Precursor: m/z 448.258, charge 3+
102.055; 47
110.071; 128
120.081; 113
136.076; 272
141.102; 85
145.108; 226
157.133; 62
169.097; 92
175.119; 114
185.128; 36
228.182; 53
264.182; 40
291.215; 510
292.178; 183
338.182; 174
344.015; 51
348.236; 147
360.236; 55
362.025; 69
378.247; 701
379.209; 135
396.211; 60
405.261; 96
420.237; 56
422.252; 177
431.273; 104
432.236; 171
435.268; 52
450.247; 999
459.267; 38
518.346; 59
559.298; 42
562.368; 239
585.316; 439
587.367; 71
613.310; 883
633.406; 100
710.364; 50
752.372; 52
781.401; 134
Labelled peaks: 120.081 [imm(F)], 136.076 [imm(Y)], 141.102 [int(PA-CO)], 145.108 [tag ion], 157.133 [int(AL-CO)], 169.097 [int(PA)], 185.128 [int(AL)], 264.182 [a1], 291.215 [y1], 292.178 [b1], 360.236 [y2-H2O], 378.247 [y2], 379.209 [b2], 422.252 [a3], 431.273 [y3-H2O], 432.236 [b3-H2O], 450.247 [b3], 562.368 [y4], 585.316 [a4], 613.310 [b4], 633.406 [y5], 710.364 [b5], 781.401 [b6]
Leading candidate: [+144.1021]-FSAYPALASK[+144.1021]
Reliability: confident, 99%
PTMs: an iTRAQ 4-plex tag on the N-terminus and an iTRAQ 4-plex tag on K10 | Molecular formula: C58[13C]6H99N13[15N]2O16 | Intensity explained: 82% | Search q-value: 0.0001 | Observed mass: 1341.752 Da

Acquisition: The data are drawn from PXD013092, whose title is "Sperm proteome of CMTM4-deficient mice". Biological source: Mus musculus. The sample: material: sperm; itraq mix: Cmtm4 knockout and wild type. For digestion, trypsin was used. Spectrometer: Q Exactive.